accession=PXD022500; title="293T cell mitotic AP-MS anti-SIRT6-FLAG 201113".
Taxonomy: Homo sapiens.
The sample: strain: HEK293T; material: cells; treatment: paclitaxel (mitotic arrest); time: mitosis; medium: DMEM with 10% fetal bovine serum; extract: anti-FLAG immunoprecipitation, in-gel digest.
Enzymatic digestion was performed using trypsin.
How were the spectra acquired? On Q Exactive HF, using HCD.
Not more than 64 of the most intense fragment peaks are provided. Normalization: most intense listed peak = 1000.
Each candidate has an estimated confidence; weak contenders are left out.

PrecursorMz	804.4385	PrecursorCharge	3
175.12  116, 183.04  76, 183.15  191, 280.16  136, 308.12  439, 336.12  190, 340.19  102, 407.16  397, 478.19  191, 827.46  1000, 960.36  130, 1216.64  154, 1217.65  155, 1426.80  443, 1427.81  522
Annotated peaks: 175.12: y1, 827.46: y7, 1216.64: y10, 1426.80: y12, 336.12: b2, 407.16: b3, 478.19: b4, 308.12: a2, 340.19: internal PLE, 1427.81: y12 M+1
Suggested sequence: [Carbamidomethyl]-DYAAPIPTVPLEFLPEEIALR - 30%; else D[Carbamidomethyl]YAAPIPTVPLEFLPEEIALR - 5%
Localization is not certain.